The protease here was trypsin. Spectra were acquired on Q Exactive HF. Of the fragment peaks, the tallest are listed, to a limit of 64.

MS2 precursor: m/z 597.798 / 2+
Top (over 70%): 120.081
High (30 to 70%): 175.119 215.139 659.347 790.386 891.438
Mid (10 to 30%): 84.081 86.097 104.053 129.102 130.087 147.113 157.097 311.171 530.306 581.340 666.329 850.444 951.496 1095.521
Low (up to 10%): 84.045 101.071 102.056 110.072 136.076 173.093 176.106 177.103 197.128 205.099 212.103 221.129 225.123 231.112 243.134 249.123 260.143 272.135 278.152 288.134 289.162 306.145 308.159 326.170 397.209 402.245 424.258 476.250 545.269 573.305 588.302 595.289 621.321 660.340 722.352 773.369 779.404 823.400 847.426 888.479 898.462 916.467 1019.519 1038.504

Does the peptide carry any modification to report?
No, none.

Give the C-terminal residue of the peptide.
Arginine (R)

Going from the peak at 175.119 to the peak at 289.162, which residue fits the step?
The two peaks differ by 114.043; this matches asparagine (N), residue mass 114.043.

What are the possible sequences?
1. VGFTMEQLNR	0.99

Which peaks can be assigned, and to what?
175.119 (y(1)) | 289.162 (y(2)) | 402.245 (y(3)) | 530.306 (y(4)) | 659.347 (y(5)) | 790.386 (y(6)) | 891.438 (y(7)) | 1038.504 (y(8)) | 1095.521 (y(9)) | 157.097 (b(2)) | 272.135 (y(2)-NH3) | 129.102 (a(2)) | 177.103 (int(GF-CO)) | 205.099 (int(GF)) | 221.129 (int(FT-CO)) | 231.112 (int(FT-H2O)) | 249.123 (int(FT)) | 288.134 (int(GFT-H2O)) | 306.145 (int(GFT)) | 84.045 (imm E-H2O) | 86.097 (imm L/I) | 101.071 (imm Q) | 102.056 (imm E) | 104.053 (imm M) | 120.081 (imm F)

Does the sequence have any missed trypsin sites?
No missed cleavages.